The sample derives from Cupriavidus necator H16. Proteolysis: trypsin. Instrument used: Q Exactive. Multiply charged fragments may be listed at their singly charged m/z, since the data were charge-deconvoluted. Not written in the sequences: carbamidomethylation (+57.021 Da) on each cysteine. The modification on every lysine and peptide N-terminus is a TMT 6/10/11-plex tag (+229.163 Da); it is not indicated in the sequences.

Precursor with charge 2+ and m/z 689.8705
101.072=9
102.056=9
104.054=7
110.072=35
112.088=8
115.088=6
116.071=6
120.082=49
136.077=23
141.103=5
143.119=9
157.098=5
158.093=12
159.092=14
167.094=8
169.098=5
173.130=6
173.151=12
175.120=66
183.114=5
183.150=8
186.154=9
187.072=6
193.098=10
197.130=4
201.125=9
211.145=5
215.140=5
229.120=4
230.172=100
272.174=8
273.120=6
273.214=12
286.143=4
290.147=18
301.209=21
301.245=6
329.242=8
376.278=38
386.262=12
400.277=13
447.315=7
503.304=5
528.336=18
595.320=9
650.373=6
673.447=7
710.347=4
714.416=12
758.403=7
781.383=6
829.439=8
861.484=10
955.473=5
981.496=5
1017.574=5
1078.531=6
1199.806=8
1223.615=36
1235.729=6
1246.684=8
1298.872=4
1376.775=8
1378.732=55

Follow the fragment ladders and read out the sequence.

Charge 2+ and m/z 689.8705 put the neutral mass of the precursor at 1377.726 Da.

Reading the y ions from the C-terminus, with water plus a proton (19.018) as the start:
y1 175.120: +156.102 = R
y2 290.147: +115.027 = D
y 1078.531: +788.384 = a stretch of undetermined residues
From the last y ion to the whole peptide (MH+): 300.20 = A with the terminal +229.16

From a start of one proton (1.007), the b ions read from the N-terminal end:
b1 301.209: +300.202 = A with the terminal +229.16
b2 400.277: +99.068 = V
b3 528.336: +128.059 = Q
b4 714.416: +186.080 = W
b5 861.484: +147.068 = F

Across the two ladders, b 861.484 to the complement of y 290.147: 228.11 = a mass that would fit D + L/I, or E + V, or M + P

Together the steps give AVQWF[228.11 Da]DR, with each open stretch written as its mass.

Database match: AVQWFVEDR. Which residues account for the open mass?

VE accounts for the 228.11 gap (calc. 228.111).
The peptide's calculated mass is 1377.724 Da.

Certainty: confident
Fragment matches: 230.17 = cleaved tag | 175.12 = y1 | 1378.73 = prec | 120.08 = immonium F | 301.21 = b1 | 528.34 = b3 | 290.15 = y2 | 159.09 = immonium W | 400.28 = b2 | 158.09 = y1-NH3 | 714.42 = b4 | 273.21 = a1 | 861.48 = b5 | 101.07 = immonium Q | 102.06 = immonium E | 112.09 = immonium R-NH3 | 273.12 = y2-NH3 | 1078.53 = y8